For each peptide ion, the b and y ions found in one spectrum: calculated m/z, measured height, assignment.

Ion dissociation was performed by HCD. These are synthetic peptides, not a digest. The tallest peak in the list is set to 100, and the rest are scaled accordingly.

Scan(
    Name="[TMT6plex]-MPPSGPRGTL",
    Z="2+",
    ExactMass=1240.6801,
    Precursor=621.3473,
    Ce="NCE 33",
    Mz=np.array([233.15, 361.21, 392.72, 441.25, 458.26, 476.77, 505.28, 555.80, 600.35, 642.35, 687.38, 699.37, 784.43, 881.48]),
    y=np.array([2, 92, 4, 35, 3, 14, 2, 4, 4, 5, 2, 7, 10, 100]),
    ion=["y2", "b1", "y8++", "y9++", "b2", "b7++", "b8++", "b9++", "y6", "b4", "y7", "b5", "y8", "y9"]
)

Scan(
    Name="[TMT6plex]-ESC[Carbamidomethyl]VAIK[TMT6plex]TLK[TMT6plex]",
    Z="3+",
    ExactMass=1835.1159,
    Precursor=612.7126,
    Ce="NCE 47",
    Mz=np.array([359.21, 376.28, 446.24, 474.34, 489.36, 530.88, 566.40, 590.41, 606.28, 615.93, 623.87, 674.39, 705.34, 739.46, 776.38, 889.47, 947.67, 1131.79]),
    y=np.array([70, 99, 39, 5, 40, 8, 11, 52, 92, 5, 13, 7, 68, 6, 100, 28, 9, 5]),
    ion=["b1", "y1", "b2", "y4++", "y2", "y5++", "y6++", "y3", "b3", "y7++", "b7++", "b8++", "b4", "y9++", "b5", "b6", "y4", "y6"]
)

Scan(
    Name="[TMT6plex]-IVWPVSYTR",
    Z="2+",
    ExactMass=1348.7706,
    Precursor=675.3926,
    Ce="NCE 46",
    Mz=np.array([175.12, 276.17, 343.25, 439.23, 442.32, 504.27, 526.26, 625.33, 628.40, 722.38, 725.45, 824.52, 908.46, 911.56, 1007.53]),
    y=np.array([55, 10, 100, 8, 97, 1, 11, 4, 60, 31, 3, 4, 11, 2, 11]),
    ion=["y1", "y2", "b1", "y3", "b2", "y8++", "y4", "y5", "b3", "y6", "b4", "b5", "y7", "b6", "y8"]
)